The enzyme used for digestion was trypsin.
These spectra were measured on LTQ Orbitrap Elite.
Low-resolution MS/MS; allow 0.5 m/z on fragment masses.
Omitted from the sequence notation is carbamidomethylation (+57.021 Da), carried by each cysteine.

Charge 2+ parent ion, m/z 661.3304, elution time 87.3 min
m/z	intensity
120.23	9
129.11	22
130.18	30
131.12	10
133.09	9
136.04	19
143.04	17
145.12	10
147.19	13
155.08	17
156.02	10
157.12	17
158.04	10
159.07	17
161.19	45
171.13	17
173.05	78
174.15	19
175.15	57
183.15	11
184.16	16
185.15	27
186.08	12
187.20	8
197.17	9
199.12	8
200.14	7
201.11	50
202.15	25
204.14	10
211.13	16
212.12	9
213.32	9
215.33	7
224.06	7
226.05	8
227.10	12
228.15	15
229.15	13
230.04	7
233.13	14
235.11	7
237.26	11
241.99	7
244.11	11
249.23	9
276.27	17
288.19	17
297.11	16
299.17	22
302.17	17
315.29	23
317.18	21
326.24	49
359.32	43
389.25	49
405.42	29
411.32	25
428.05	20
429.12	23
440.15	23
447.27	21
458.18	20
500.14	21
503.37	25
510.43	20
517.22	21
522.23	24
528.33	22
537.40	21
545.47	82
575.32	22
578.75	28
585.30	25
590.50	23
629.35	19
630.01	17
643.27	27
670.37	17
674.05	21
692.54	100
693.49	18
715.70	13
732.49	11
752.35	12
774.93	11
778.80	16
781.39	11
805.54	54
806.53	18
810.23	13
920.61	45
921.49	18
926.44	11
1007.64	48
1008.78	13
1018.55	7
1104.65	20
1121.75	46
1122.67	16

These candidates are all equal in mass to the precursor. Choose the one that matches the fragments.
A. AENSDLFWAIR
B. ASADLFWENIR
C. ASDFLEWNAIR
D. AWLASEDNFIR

The answer is A, AENSDLFWAIR. Per candidate, the matched b and y ions number 13 for A, 7 for B, 4 for C and 2 for D.

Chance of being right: 0.99
Ions assigned: y1 175.15, y2 288.19, y3 359.32, y4 545.47, y5 692.54, y6 805.54, y7 920.61, y8 1007.64, y9 1121.75, b2 201.11, b3 315.29, b5 517.22, y1-H2O 157.12, b2-H2O 183.15, b3-H2O 297.11, a2 173.05, imm(F) 120.23, imm(W) 159.07, y5 iso1 693.49, y6 iso1 806.53, y7 iso1 921.49, y8 iso1 1008.78, y9 iso1 1122.67